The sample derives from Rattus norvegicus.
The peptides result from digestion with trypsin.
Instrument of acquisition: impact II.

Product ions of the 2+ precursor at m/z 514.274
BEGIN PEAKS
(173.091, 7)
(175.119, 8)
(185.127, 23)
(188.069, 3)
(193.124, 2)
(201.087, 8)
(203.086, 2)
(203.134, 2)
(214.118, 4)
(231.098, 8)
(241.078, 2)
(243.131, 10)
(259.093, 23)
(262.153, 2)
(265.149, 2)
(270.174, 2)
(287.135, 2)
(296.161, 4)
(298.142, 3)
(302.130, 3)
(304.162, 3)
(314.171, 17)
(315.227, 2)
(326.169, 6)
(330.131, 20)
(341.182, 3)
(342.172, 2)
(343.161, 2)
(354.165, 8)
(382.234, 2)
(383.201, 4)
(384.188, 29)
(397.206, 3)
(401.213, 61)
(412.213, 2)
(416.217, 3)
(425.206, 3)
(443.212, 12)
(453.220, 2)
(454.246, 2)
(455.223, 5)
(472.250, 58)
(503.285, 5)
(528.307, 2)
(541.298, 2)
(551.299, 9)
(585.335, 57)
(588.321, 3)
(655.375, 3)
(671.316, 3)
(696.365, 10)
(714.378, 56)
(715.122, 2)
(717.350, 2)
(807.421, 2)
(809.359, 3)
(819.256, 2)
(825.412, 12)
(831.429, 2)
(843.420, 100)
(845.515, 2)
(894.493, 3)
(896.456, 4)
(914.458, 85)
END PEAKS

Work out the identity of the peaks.
843.42 y7, 914.46 y8, 401.21 y3, 472.25 y4, 585.34 y5, 714.38 y6, 384.19 y3-NH3, 185.13 b2, 259.09 int. EE, 330.13 int. AEE, 314.17 b3, 825.41 y7-H2O, 443.21 b4, 696.37 y6-H2O, 201.09 int. AE, 231.10 int. EE-CO, 175.12 y1, 173.09 int. AE-CO, 455.22 y4-NH3, 296.16 b3-H2O, 383.20 y3-H2O, 425.21 b4-H2O, 304.16 y2, 454.25 y4-H2O, 287.14 y2-NH3

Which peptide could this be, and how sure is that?
1. IAEELAPER: 99%

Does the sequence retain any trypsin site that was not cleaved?
No missed cleavages.

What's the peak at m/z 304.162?
The signal at m/z 304.162 is annotated y2: the last 2 residues (ER), charge 1+.

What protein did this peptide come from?
Betaine--homocysteine S-methyltransferase 1 (Bhmt, O09171), residues 310 to 318; it is shared, with other genes numbering 2.

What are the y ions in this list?
y1, y2, y3, y4, y5, y6, y7 and y8.